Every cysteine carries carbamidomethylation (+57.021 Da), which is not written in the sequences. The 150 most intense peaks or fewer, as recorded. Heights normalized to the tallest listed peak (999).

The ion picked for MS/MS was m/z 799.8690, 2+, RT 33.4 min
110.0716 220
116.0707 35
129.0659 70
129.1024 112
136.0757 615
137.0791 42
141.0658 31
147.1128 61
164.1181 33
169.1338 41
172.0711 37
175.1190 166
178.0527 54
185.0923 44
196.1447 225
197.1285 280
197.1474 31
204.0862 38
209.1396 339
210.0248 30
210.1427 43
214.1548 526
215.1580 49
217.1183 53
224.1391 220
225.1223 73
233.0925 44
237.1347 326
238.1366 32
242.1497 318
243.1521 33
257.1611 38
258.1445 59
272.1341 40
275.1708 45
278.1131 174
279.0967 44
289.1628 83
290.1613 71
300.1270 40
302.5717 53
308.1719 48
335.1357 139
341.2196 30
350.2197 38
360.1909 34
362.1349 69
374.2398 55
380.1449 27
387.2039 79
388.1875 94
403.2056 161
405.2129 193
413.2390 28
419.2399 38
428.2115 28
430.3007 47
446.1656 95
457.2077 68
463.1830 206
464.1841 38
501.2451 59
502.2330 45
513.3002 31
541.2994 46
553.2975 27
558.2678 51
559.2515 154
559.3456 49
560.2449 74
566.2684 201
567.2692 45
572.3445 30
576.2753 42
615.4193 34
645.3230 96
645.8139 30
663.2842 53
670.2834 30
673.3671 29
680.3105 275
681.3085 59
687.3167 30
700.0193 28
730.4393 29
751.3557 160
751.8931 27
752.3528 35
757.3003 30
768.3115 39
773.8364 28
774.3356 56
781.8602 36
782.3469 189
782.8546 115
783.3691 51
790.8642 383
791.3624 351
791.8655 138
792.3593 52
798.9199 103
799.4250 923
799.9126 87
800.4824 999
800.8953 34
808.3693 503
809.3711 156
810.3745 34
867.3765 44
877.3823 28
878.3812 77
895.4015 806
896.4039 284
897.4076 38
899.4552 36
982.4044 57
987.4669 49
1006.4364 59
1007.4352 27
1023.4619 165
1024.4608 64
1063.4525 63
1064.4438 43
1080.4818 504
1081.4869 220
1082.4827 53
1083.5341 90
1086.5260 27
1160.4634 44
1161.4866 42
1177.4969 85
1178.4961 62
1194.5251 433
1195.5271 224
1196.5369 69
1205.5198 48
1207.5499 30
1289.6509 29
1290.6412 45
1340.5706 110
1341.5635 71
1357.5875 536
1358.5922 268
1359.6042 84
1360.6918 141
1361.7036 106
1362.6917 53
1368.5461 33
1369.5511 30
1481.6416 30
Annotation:
175.1190 y1
289.1628 y2
403.2056 y3
566.2684 y4
680.3105 y5
751.3557 y6
808.3693 y7
895.4015 y8
1023.4619 y9
1080.4818 y10
1194.5251 y11
1357.5875 y12
242.1497 b2
405.2129 b3
576.2753 b5
272.1341 y2-NH3
663.2842 y5-NH3
878.3812 y8-NH3
1006.4364 y9-NH3
1063.4525 y10-NH3
1177.4969 y11-NH3
1340.5706 y12-NH3
224.1391 b2-H2O
225.1223 b2-NH3
387.2039 b3-H2O
388.1875 b3-NH3
501.2451 b4-H2O
502.2330 b4-NH3
558.2678 b5-H2O
559.2515 b5-NH3
687.3167 b6-NH3
774.3356 b7-NH3
214.1548 a2
790.8642 precursor-H2O++
129.0659 internal-GA
172.0711 internal-NG
278.1131 internal-YN
335.1357 internal-YNG
136.0757 immonium Y
137.0791 immonium Y iso1
215.1580 a2 iso1
243.1521 b2 iso1
567.2692 y4 iso1
681.3085 y5 iso1
752.3528 y6 iso1
791.3624 precursor-H2O++ iso1
791.8655 precursor-H2O++ iso2
809.3711 y7 iso1
810.3745 y7 iso2
896.4039 y8 iso1
897.4076 y8 iso2
1007.4352 y9-NH3 iso1
1024.4608 y9 iso1
1081.4869 y10 iso1
1082.4827 y10 iso2
1178.4961 y11-NH3 iso1
1195.5271 y11 iso1
1196.5369 y11 iso2
1341.5635 y12-NH3 iso1
1358.5922 y12 iso1
1359.6042 y12 iso2
Likeliest peptide: QLYNGQSGANYNNR (prob. 99%)
Modified residues: none; Monoisotopic mass: 1597.7233 Da; Matched intensity: 58%; Backbone bonds with an ion: 12 of 13; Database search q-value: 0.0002; Residues the ladder does not order: Q1-L2
Probable second peptide in the scan: HVASDEEVDKIVQK (2+, m/z 798.91): y1 147.1128, b2 237.1347, y2 275.1708, b3 308.1719, y3 374.2398, y5 615.4193, b7 768.3115, y11 1289.6509, y12 1360.6918

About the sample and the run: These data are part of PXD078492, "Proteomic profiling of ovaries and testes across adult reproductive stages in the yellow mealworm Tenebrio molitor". organism=Tenebrio molitor. Sample details: material: ovary; time: 1 days post-eclosion. Proteins were proteolysed with trypsin. MS2 spectra: HCD, acquired on Q Exactive HF.